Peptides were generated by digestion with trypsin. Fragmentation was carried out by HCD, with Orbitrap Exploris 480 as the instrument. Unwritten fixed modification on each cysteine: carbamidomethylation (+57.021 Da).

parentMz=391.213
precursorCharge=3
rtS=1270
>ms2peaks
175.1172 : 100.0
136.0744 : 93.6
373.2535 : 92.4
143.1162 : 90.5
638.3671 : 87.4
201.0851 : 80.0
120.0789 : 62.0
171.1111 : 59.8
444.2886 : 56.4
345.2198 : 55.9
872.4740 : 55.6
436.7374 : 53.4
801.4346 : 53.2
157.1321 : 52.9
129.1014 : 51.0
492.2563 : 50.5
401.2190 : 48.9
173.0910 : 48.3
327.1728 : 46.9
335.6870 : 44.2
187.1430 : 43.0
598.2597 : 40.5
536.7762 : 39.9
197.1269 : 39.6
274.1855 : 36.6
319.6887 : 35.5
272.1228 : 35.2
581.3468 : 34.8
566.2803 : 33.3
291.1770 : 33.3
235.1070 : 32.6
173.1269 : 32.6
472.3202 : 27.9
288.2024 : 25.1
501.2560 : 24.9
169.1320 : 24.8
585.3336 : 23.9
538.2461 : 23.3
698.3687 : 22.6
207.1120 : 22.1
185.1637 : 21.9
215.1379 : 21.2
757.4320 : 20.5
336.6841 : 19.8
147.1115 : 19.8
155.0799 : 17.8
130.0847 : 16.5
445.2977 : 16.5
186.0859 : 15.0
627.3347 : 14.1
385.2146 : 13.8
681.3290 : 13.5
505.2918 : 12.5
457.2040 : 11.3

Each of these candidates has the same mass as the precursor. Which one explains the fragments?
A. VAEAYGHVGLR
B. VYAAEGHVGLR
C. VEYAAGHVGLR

VAEAYGHVGLR, candidate A.

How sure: secure, 99%
What each peak is:
imm. Y	136.0744
a2	143.1162
b2	171.1111
int AE-CO	173.0910
y1	175.1172
int AE	201.0851
int AY-CO	207.1120
int AY	235.1070
int AEA	272.1228
y2	288.2024
y5++	291.1770
y6++	319.6887
y3	345.2198
y7++	401.2190
y8++	436.7374
y4	444.2886
y9-H2O++	492.2563
y9++	501.2560
y10++	536.7762
y5	581.3468
y6	638.3671
y7	801.4346
y8	872.4740